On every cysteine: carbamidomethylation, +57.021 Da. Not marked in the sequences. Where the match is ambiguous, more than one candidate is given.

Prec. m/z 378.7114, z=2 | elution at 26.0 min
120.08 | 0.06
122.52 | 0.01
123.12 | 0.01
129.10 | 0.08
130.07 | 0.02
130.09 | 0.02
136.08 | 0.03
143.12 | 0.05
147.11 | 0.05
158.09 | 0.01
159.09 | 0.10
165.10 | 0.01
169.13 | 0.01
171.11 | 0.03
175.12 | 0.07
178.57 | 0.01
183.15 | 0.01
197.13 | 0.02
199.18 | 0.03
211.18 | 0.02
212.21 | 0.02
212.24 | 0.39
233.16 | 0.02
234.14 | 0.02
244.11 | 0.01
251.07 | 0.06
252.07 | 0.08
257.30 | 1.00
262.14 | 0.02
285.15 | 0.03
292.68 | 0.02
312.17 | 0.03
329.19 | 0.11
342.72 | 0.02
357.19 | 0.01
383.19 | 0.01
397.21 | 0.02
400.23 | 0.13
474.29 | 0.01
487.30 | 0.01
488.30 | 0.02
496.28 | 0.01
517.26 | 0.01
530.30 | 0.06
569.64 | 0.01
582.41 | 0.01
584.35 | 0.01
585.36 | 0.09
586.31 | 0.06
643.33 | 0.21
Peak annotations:
643.33  y6
400.23  y4
329.19  y3
159.09  imm. W
175.12  y1
586.31  y5
143.12  a2
285.15  y5-NH3^2
312.17  y3-NH3
171.11  b2
158.09  y1-NH3
357.19  b3
ID: LGWAPGR (0.99)
PTMs: none
Elemental formula: C35H53N11O8
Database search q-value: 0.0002
Taxon: Homo sapiens
Precursor neutral mass: 755.408 Da
Residues the ladder does not order: P5-G6

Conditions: Taxon: Homo sapiens. Experimental condition: material: laser-microdissected glomeruli (FFPE kidney biopsy). Cleavage enzyme: trypsin.